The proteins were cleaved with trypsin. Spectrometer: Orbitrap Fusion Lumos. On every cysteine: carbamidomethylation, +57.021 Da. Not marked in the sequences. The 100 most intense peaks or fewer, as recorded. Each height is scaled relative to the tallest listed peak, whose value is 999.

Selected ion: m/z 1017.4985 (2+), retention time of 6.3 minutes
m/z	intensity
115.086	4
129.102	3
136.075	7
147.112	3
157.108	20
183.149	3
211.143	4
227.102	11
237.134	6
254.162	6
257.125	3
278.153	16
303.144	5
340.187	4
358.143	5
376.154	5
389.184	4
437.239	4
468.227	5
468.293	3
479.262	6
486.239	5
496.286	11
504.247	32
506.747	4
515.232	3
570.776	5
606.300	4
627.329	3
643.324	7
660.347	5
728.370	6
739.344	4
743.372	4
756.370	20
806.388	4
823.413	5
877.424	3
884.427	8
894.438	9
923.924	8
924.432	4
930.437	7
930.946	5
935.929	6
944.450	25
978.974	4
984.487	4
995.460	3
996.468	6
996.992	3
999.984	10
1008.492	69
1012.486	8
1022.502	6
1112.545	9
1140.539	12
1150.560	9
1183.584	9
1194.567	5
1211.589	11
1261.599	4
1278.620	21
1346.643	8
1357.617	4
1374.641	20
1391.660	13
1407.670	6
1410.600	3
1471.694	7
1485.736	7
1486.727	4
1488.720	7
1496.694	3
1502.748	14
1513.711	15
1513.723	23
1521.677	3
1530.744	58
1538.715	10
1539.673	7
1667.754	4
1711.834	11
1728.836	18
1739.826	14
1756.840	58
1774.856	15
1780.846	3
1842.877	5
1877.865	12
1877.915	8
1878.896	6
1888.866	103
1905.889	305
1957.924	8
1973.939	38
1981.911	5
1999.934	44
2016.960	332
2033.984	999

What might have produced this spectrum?
- RPLEMEQQQAYRPEMK: almost certain

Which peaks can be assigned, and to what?
y1-H2O 129.102, imm. Y 136.075, y1 147.112, b2-NH3 237.134, b2 254.162, y2 278.153, y3-H2O 389.184, a4 468.293, b4-NH3 479.262, y4-H2O 486.239, b4 496.286, y4 504.247, b8²⁺ 506.747, b9²⁺ 570.776, b10²⁺ 606.300, b5 627.329, y5-NH3 643.324, y5 660.347, a6 728.370, b6-NH3 739.344, b6 756.370, y6-NH3 806.388, y6 823.413, y7-NH3 877.424, b7 884.427, y7 894.438, y15-H2O²⁺ 930.437, y15-H2O²⁺ 13C 930.946, b15-NH3²⁺ 935.929, b15²⁺ 944.450, a8 984.487, b8-NH3 995.460, prec-H2O²⁺ 1008.492, b8 1012.486, y8 1022.502, a9 1112.545, b9 1140.539, y9 1150.560, a10 1183.584, b10-NH3 1194.567, b10 1211.589, y10-NH3 1261.599, y10 1278.620, a11 1346.643, b11-NH3 1357.617, b11 1374.641, y11 1407.670, a12 1502.748, b12-NH3 1513.723, y12-NH3 1521.677, b12 1530.744, y12 1538.715, y13 1667.754, a14 1728.836, b14-NH3 1739.826, b14 1756.840, y14 1780.846, y15 1877.865, prec 2033.984

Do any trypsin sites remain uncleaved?
No, none.

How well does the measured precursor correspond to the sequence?
Error +0.1 ppm vs. calculated m/z 1017.4984.